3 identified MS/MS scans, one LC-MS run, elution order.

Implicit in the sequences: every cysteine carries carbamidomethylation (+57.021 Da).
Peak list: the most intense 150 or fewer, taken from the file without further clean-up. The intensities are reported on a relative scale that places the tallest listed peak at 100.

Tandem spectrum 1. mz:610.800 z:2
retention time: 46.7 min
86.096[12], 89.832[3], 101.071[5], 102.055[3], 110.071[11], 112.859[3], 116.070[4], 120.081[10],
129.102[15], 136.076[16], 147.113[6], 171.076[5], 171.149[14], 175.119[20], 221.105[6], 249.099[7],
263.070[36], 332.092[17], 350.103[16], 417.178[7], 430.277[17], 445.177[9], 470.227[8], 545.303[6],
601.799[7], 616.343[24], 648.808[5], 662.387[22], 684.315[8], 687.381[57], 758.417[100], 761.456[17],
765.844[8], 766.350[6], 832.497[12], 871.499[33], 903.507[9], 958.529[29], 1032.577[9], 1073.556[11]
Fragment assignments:
mz,ion
175.12,y1
430.28,y4
545.30,y5
616.34,y6
687.38,y7
758.42,y8
871.50,y9
958.53,y10
1073.56,y11
263.07,b2
350.10,b3
332.09,b3-H2O
445.18,b4-H2O
470.23,b5-CH4SO
601.80,p-H2O++
86.10,immonium L/I
Sequence: M[+15.9949]DSIAAADAAIR
Chance of being right: 99%
Alternatives: nothing close
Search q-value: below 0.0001
Observed mass: 1219.585 Da

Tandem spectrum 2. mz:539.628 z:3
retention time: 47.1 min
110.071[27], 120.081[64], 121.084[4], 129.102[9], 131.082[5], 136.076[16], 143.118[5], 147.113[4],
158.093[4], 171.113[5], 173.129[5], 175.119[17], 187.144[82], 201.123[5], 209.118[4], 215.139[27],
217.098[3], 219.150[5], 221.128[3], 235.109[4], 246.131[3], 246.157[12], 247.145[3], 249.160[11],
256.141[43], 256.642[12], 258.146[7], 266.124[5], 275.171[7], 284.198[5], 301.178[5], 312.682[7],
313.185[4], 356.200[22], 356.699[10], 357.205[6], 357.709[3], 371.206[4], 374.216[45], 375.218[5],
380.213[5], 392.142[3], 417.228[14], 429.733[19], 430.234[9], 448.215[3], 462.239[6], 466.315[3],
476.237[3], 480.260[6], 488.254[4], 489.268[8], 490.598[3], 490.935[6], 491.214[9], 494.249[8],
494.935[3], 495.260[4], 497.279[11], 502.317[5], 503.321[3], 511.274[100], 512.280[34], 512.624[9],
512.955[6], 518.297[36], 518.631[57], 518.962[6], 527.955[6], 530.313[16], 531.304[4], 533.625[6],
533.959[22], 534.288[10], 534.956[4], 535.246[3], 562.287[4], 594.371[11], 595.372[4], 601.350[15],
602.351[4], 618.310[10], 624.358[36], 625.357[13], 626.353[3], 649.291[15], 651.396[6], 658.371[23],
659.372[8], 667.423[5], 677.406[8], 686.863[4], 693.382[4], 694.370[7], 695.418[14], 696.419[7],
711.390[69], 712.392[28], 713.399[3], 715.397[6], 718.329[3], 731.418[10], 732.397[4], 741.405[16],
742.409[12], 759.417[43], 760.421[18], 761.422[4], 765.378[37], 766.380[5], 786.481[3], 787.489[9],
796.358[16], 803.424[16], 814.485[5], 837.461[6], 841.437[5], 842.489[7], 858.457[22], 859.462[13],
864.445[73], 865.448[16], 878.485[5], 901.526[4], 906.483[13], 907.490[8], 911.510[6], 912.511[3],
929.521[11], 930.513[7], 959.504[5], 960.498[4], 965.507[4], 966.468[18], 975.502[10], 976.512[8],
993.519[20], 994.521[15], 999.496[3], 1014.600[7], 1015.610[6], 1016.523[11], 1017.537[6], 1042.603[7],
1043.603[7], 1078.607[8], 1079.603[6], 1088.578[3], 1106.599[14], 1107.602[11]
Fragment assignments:
mz,ion
175.12,y1
246.16,y2
374.22,y3
511.27,y4
256.14,y4++
624.36,y5
312.68,y5++
711.39,y6
356.20,y6++
858.46,y7
429.73,y7++
959.50,y8
480.26,y8++
1016.52,y9
417.23,b3
209.12,b3++
530.31,b4
601.35,b5
301.18,b5++
658.37,b6
759.42,b7
380.21,b7++
906.48,b8
993.52,b9
1106.60,b10
158.09,y1-NH3
494.25,y4-NH3
693.38,y6-H2O
694.37,y6-NH3
841.44,y7-NH3
999.50,y9-NH3
466.32,b4-CH4SO
594.37,b6-CH4SO
695.42,b7-CH4SO
741.41,b7-H2O
371.21,b7-H2O++
842.49,b8-CH4SO
929.52,b9-CH4SO
975.50,b9-H2O
488.25,b9-H2O++
1042.60,b10-CH4SO
502.32,a4
1078.61,a10
518.30,p-CH4SO+++
533.63,p-H2O+++
533.96,p-NH3+++
173.13,SL-CO internal
201.12,SL internal
217.10,FS-H2O internal
235.11,FS internal
266.12,HQ internal
110.07,immonium H
120.08,immonium F
121.08,immonium F M+1
256.64,y4++ M+1
313.19,y5++ M+1
356.70,y6++ M+1
375.22,y3 M+1
430.23,y7++ M+1
503.32,a4 M+1
512.28,y4 M+1
518.63,p-CH4SO+++ M+1
518.96,p-CH4SO+++ M+2
595.37,b6-CH4SO M+1
602.35,b5 M+1
625.36,y5 M+1
659.37,b6 M+1
696.42,b7-CH4SO M+1
712.39,y6 M+1
713.40,y6 M+2
742.41,b7-H2O M+1
760.42,b7 M+1
761.42,b7 M+2
859.46,y7 M+1
907.49,b8 M+1
976.51,b9-H2O M+1
994.52,b9 M+1
1043.60,b10-CH4SO M+1
1079.60,a10 M+1
1107.60,b10 M+1
Sequence: RLM[+15.9949]LAGTFSLHQAR
Chance of being right: 99%
Alternatives: nothing close
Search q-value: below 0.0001
Observed mass: 1615.862 Da
Likely co-fragmented peptide: TIVFEDVQK [z=2] - y1 147.11, b2 215.14, y2 275.17, y4 489.27, y5 618.31, y6 765.38, y7 864.45

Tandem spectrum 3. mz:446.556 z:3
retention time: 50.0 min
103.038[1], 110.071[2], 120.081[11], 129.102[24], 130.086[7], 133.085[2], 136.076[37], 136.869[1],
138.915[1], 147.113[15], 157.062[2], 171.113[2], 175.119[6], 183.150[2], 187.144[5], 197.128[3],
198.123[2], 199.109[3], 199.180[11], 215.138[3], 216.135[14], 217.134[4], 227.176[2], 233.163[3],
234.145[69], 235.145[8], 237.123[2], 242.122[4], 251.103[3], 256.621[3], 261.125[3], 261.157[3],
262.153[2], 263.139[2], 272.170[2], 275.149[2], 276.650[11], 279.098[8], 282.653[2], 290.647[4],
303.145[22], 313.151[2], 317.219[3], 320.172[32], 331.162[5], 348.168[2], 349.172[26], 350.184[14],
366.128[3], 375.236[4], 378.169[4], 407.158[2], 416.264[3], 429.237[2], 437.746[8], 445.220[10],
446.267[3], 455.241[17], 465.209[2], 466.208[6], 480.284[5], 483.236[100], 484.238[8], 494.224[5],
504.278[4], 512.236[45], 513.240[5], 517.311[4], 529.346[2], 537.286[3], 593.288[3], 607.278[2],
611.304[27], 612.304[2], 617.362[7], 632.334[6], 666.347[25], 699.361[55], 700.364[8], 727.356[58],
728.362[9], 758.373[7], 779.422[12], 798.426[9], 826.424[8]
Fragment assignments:
mz,ion
147.11,y1
234.15,y2
349.17,y3
512.24,y4
256.62,y4++
611.30,y5
758.37,y6
320.17,b2
483.24,b3
242.12,b3++
290.65,b4++
727.36,b5
826.42,b6
129.10,y1-H2O
130.09,y1-NH3
216.14,y2-H2O
331.16,y3-H2O
494.22,y4-H2O
593.29,y5-H2O
303.15,b2-NH3
466.21,b3-NH3
455.24,a3
699.36,a5
798.43,a6
235.15,VY-CO internal
251.10,YD-CO internal
261.13,YP internal
263.14,VY internal
279.10,YD internal
366.13,YDS internal
378.17,VYD internal
120.08,immonium F
136.08,immonium Y
484.24,b3 M+1
513.24,y4 M+1
612.30,y5 M+1
700.36,a5 M+1
728.36,b5 M+1
Sequence: YRYPFVYDSK
Chance of being right: 99%
Alternatives: nothing close
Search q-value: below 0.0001
Observed mass: 1336.646 Da

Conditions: Species of origin: Toxoplasma gondii ME49. Sample conditions: strain: ME49; extract: in-gel tryptic digest. Proteins were digested with trypsin. Measured on Orbitrap Eclipse.